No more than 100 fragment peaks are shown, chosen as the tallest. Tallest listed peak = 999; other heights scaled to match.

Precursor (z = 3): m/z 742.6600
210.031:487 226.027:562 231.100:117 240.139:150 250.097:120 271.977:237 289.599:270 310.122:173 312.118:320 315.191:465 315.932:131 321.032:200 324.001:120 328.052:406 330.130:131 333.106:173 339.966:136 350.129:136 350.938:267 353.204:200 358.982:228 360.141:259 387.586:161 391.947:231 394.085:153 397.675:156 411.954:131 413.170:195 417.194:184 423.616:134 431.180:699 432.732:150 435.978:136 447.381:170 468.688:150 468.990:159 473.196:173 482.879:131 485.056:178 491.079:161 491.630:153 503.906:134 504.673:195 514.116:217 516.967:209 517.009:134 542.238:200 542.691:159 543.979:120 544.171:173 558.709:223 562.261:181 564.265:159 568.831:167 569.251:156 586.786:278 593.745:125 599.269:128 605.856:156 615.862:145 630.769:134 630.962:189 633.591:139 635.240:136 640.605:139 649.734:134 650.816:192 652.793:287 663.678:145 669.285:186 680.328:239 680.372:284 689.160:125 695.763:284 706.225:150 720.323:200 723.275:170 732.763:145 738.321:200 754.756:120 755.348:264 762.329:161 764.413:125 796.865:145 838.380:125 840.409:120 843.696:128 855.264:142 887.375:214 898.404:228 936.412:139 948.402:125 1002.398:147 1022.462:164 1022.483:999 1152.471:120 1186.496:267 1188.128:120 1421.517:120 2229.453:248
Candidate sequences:
#1 AEETPASSNESTPSASSSSSANK (high, 90%)
Formula: C86H140N26O43; Bond coverage: 8 of 22; Protein match: Suppressor protein SRP40 (SRP40, P32583); Protein positions: 295-317; Measured neutral mass: 2224.958 Da
Peak identities:
680.328 → y7
838.380 → y9 +AS
1022.483 → y11 +PS
562.261 → y12(2+) +T
898.404 → y19(2+)
330.130 → b3 +AEE
431.180 → b4 +T
599.269 → b6 +PA
887.375 → b9 +SSN
762.329 → y16-NH3(2+)
312.118 → b3-H2O
413.170 → b4-H2O
1186.496 → b12-H2O

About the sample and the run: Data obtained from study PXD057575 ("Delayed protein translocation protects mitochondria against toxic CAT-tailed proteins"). The sample comes from Saccharomyces cerevisiae. Conditions of this sample: material: cells; treatment: GFP-Trap pull-down of NS-mtGFP; medium: SLac-Ura with 0.5% galactose; time: 20 h growth; extract: on-bead tryptic digest. Proteins were subjected to digestion with trypsin. What were the spectra measured on? impact II. Processing: isotope clusters collapsed and converted to charge 1; other peaks left as measured.